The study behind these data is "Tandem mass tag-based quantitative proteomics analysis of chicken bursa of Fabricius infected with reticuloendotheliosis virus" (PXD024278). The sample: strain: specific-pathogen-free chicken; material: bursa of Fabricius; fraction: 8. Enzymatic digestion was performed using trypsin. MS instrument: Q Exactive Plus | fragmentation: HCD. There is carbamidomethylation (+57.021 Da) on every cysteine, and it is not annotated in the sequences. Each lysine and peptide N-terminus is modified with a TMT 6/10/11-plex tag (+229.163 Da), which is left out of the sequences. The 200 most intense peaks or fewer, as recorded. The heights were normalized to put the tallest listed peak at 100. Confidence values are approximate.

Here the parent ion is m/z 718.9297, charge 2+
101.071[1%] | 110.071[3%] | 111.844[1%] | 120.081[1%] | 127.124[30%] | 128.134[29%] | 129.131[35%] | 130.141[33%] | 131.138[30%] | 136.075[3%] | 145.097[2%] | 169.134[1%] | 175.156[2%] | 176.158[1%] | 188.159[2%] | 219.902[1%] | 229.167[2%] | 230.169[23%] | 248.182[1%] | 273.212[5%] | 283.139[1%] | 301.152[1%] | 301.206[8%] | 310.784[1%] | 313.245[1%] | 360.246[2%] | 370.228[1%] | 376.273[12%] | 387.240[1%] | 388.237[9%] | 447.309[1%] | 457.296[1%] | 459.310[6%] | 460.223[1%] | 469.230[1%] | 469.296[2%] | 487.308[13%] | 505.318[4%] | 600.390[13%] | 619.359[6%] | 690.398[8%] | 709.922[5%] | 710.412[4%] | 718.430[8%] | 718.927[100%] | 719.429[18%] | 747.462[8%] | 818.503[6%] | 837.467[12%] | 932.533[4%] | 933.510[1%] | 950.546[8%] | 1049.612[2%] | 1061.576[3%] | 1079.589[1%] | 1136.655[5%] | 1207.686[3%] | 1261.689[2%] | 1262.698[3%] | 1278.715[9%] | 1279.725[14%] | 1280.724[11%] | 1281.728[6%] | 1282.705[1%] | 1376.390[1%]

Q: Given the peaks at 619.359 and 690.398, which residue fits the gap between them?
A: A difference of 71.039 is observed; it matches alanine (A), residue mass 71.037.

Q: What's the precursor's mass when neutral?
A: Mass (neutral) 1435.845 Da, computed as (m/z − 1.00728) × 2.

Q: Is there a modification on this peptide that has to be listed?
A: No.

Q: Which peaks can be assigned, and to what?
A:
m/z 718.927: prec++
m/z 129.131: reporter ion
m/z 130.141: reporter ion
m/z 131.138: reporter ion
m/z 127.124: reporter ion
m/z 128.134: reporter ion
m/z 230.169: tag ion
m/z 719.429: prec++ iso1
m/z 487.308: b3
m/z 600.390: b4
m/z 376.273: y1
m/z 837.467: y5
m/z 388.237: b2
m/z 747.462: b5
m/z 301.206: b1
m/z 950.546: y6
m/z 690.398: y4
m/z 459.310: a3
m/z 619.359: y3
m/z 818.503: b6
m/z 709.922: prec-H2O++
m/z 1136.655: y8
m/z 273.212: a1
m/z 710.412: prec-NH3++
m/z 505.318: y2
m/z 932.533: b7
m/z 1061.576: b8
m/z 1049.612: y7
m/z 469.296: b3-H2O
m/z 360.246: a2
m/z 120.081: imm. F
m/z 933.510: y6-NH3
m/z 370.228: b2-H2O

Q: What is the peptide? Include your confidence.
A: ASVLFANEK
Est. probability: 99%

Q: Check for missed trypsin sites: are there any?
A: There are none.

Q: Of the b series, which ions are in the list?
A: b1, b2, b3, b4, b5, b6, b7 and b8.

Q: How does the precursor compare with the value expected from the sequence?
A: Theory gives m/z 718.9293; the error is then +0.5 ppm.